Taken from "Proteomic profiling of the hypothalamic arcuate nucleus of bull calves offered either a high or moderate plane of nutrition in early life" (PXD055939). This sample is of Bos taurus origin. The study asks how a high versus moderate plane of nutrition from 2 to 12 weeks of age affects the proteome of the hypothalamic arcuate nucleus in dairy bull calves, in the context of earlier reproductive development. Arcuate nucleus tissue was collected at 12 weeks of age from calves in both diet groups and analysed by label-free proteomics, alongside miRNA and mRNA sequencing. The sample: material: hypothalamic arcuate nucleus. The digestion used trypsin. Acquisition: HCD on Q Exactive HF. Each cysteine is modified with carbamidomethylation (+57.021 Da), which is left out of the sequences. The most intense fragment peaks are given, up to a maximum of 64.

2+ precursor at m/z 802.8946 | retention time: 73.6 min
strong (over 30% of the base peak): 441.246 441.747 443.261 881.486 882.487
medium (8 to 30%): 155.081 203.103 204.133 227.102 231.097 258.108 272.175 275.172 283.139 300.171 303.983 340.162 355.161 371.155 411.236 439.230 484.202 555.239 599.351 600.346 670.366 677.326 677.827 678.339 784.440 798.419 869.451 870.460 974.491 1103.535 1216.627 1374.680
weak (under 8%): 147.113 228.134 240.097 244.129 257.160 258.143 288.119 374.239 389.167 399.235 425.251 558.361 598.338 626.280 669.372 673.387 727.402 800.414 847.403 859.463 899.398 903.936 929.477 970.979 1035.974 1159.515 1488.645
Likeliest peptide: TEGTLEDWDIAVQK
ID confidence: 99%
Modified residues: none
Chemical formula: C70H109N17O26
Calculated mass: 1603.7730 Da
Bonds covered: 11 of 13
From protein: Spliceosome associated factor 3, U4/U6 recycling protein (SART3, A0ABI0NTJ2)
Location: 555-568
Protein's organism: Bos taurus
Order not fixed by the main ion series: T1-E2, I10-A11
Assignments: y1 (147.113) | a2 (203.103) | b2 (231.097) | y2-H2O (257.160) | y2-NH3 (258.143) | y2 (275.172) | b3 (288.119) | b4-H2O (371.155) | y3 (374.239) | b4 (389.167) | y5 (558.361) | y6 (673.387) | y7 (859.463) | y8 (974.491) | y9 (1103.535) | y10 (1216.627) | y12 (1374.680)
Looks chimeric with: WLVQAAEAPEQEAVPGGAGVPAAGK, 3+, precursor 801.75. Ions: y2 (204.133) | b2 (300.171) | b3 (399.235) | y5 (443.261) | b5 (598.338) | y7 (599.351) | b6 (669.372) | b7 (798.419) | b8 (869.451) | y11 (881.486)